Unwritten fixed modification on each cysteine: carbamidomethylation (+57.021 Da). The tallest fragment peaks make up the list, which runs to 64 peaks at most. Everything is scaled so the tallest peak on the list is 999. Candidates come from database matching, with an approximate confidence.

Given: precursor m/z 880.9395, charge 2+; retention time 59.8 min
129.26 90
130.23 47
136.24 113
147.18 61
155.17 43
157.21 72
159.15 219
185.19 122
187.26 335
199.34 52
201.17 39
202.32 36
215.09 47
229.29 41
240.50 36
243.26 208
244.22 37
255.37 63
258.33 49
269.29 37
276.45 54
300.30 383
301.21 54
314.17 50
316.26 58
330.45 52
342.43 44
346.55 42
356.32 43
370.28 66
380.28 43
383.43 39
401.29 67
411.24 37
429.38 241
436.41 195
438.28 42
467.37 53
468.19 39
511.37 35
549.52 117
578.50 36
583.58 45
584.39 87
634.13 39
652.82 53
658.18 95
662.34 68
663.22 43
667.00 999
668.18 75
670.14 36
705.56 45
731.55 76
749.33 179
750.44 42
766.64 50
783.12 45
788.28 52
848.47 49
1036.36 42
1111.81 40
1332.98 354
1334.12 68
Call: SVLEPGNSEVSLICEK
Confidence in the match: near certain, 99%
Calculated mass: 1759.8662 Da; Error: -1.0 ppm; Explained intensity: 62%; Bonds covered: 11 of 15; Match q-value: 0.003; Protein: RNA-binding protein Ro60 (RO60, O08848); Location: 292-307; Protein's organism: Mus musculus; Observed mass: 1759.864 Da; Termini: one end was not made by the enzyme; Order taken from the database: S1-V2, P5-G6, N7-E9
Annotated peaks:
mz,ion
667.00,y12 2+
300.30,b3
1332.98,y12
187.26,b2
429.38,b4
159.15,a2
436.41,y3
749.33,y6
549.52,y4
658.18,y12-H2O 2+
129.26,y1-H2O
662.34,y5
1334.12,y12 M+1
401.29,a4
147.18,y1
276.45,y2
766.64,b8-H2O
848.47,y7
258.33,y2-H2O
583.58,b6
750.44,y6 M+1
411.24,b4-H2O

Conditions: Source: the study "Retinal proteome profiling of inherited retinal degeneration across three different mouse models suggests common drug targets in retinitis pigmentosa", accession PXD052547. Organism(s): Mus musculus. Recorded for this sample: material: retina; genotype: RhoP23H/WT heterozygous; health: retinitis pigmentosa model (autosomal dominant). Digestion protease: trypsin. Spectra from Orbitrap Fusion Lumos, fragmentation method HCD. Fragments were measured at unit resolution, so match them within 0.5 m/z.